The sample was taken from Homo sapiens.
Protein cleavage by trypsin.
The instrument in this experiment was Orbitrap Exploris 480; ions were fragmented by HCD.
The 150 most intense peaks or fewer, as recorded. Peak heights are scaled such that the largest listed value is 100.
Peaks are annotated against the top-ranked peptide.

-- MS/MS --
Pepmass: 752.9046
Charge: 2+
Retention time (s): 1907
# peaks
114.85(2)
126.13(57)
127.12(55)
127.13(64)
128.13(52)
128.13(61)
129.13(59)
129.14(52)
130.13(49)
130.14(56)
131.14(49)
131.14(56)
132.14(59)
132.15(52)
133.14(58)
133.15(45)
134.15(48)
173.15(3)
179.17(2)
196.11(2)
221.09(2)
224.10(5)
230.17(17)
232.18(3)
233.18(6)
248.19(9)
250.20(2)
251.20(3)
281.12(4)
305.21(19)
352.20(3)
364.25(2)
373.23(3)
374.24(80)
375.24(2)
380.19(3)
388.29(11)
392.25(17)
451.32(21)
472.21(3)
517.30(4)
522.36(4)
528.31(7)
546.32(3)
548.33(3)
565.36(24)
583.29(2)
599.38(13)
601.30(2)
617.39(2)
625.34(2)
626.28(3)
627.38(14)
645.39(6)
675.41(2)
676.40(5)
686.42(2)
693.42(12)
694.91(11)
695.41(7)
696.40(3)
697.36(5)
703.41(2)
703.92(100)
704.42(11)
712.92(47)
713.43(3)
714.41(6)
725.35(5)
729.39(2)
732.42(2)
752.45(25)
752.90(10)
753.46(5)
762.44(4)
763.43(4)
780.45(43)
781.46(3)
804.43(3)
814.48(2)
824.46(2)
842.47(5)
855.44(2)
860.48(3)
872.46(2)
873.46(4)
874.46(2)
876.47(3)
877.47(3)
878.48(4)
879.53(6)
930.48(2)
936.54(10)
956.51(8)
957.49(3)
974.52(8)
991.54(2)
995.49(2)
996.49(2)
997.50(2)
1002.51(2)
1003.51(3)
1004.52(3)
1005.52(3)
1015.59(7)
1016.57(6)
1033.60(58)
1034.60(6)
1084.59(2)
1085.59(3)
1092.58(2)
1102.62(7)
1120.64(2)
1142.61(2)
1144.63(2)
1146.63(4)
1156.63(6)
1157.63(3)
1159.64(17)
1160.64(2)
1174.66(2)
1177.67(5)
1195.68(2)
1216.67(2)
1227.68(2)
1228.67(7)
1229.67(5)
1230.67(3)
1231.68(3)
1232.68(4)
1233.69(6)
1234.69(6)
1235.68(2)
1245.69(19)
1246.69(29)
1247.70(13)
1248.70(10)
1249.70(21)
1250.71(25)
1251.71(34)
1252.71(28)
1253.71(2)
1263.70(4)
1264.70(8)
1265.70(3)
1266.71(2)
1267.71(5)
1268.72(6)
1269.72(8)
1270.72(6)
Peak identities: 126.13 is reporter ion, 127.12 is reporter ion, 127.13 is reporter ion, 128.13 is reporter ion, 128.13 is reporter ion, 129.13 is reporter ion, 129.14 is reporter ion, 130.13 is reporter ion, 130.14 is reporter ion, 131.14 is reporter ion, 131.14 is reporter ion, 132.14 is reporter ion, 132.15 is reporter ion, 133.14 is reporter ion, 133.15 is reporter ion, 134.15 is reporter ion, 305.21 is whole tag, 451.32 is y1, 472.21 is b1, 517.30 is y7++, 528.31 is b3-H3PO4, 548.33 is y2-NH3, 565.36 is y2, 583.29 is internal PGVSQN, 626.28 is b3, 627.38 is b4-H3PO4, 675.41 is y3-H2O, 676.40 is y3-NH3, 693.42 is y3, 697.36 is a4, 703.92 is precursor-H3PO4++, 704.42 is precursor-H3PO4++ iso1, 714.41 is b5-H3PO4, 725.35 is b4, 752.90 is precursor++, 762.44 is y4-H2O, 763.43 is y4-NH3, 780.45 is y4, 781.46 is y4 iso1, 842.47 is b6-H3PO4, 879.53 is y5, 936.54 is y6, 956.51 is b7-H3PO4, 1015.59 is y7-H2O, 1016.57 is y7-NH3, 1033.60 is y7, 1034.60 is y7 iso1
First choice: (+304.21)-S(+79.97)PGVSQNK(+304.21) [99%]
Elemental formula: C49[13C]14H108N13[15N]4O22P
Mass error: +0.2 ppm
Bond coverage: 7 of 7
Protein's organism: Homo sapiens
Measured neutral mass: 1503.795 Da
Cleavage: one end was not made by the enzyme
Order not fixed by the main ion series: none